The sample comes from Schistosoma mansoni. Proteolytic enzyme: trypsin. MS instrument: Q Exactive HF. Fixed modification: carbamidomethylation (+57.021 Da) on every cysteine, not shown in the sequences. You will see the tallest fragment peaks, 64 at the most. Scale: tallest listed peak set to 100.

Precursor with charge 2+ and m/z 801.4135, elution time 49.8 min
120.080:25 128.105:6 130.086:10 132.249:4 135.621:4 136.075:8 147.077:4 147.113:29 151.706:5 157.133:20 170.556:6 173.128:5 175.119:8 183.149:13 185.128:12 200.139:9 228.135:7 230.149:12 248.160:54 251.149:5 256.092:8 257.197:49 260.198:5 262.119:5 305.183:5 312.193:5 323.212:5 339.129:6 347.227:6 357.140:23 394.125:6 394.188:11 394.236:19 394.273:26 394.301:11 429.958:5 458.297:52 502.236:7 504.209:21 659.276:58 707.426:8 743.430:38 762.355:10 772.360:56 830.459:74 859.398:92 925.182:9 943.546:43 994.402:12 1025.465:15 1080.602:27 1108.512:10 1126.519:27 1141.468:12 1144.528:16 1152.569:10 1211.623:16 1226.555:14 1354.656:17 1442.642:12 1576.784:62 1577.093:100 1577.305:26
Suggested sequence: (ac)-SSGTFHLSPSTPITK
Chance of being right: 99%
Modifications: acetylation on the N-terminus
Calculated monoisotopic mass: 1600.8097 Da
Precursor error: +1.7 ppm
Bond coverage: 7 of 14
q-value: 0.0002
Source protein: Putative lipid-binding protein (G4VJL7)
Location: 2-16
Taxon: Schistosoma mansoni
Measured neutral mass: 1600.812 Da
Residues the ladder does not order: S1-F5, P9-T11, P12-I13
Annotated peaks:
  120.080 imm F
  130.086 y1-NH3
  147.113 y1
  230.149 y2-H2O
  248.160 y2
  251.149 HL internal
  256.092 b3-H2O
  312.193 TPI internal
  357.140 b4-H2O
  458.297 y4
  504.209 b5-H2O
  659.276 b6
  743.430 y7
  772.360 b7
  830.459 y8
  859.398 b8
  943.546 y9
  1025.465 b10-H2O
  1080.602 y10
  1126.519 b11-H2O
  1144.528 b11
  1354.656 b13